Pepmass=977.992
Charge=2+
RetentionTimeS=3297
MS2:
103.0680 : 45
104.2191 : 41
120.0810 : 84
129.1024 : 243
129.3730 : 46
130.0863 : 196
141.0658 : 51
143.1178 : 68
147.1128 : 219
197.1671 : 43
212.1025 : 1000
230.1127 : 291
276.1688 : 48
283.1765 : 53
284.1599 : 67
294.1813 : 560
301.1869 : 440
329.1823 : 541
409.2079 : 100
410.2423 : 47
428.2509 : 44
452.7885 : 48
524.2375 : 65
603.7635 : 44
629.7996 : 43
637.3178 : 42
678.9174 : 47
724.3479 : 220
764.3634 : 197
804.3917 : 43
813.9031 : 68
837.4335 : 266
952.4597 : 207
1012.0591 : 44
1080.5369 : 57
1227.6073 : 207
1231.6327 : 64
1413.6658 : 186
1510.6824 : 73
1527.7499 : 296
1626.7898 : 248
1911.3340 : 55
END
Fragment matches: 120.08 -> immonium F, 129.10 -> y1-H2O, 130.09 -> y1-NH3, 141.07 -> b2-H2O, 147.11 -> y1, 212.10 -> b3-H2O, 230.11 -> b3, 276.17 -> y2-H2O, 294.18 -> y2, 301.19 -> a4, 329.18 -> b4, 409.21 -> y3, 410.24 -> b5-H2O, 428.25 -> b5, 524.24 -> y4, 637.32 -> y5, 724.35 -> y6, 764.36 -> y13²⁺, 813.90 -> y14²⁺, 837.43 -> y7, 952.46 -> y8, 1080.54 -> y9, 1227.61 -> y10, 1231.63 -> b12, 1413.67 -> y12, 1510.68 -> y13-NH3, 1527.75 -> y13, 1626.79 -> y14
Top candidate: GTAVVNGEFKDLSLDDFK (firm)
PTMs: none; Formula: C87H135N21O30; Theoretical neutral mass: 1953.9684 Da; Intensity explained: 90%; Backbone bonds with an ion: 14 of 17; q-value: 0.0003; Protein's organism: Homo sapiens; Precursor neutral mass: 1953.969 Da; Order taken from the database: G1-A3, G7-E8

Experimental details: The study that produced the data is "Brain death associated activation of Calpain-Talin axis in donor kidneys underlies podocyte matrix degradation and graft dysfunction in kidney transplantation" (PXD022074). The material is from Homo sapiens. Experimental condition: run type: fraction series; material: kidney cortex biopsy, pooled; fraction: gel slice 20. The digestion used trypsin. Analysis was carried out on Q Exactive HF.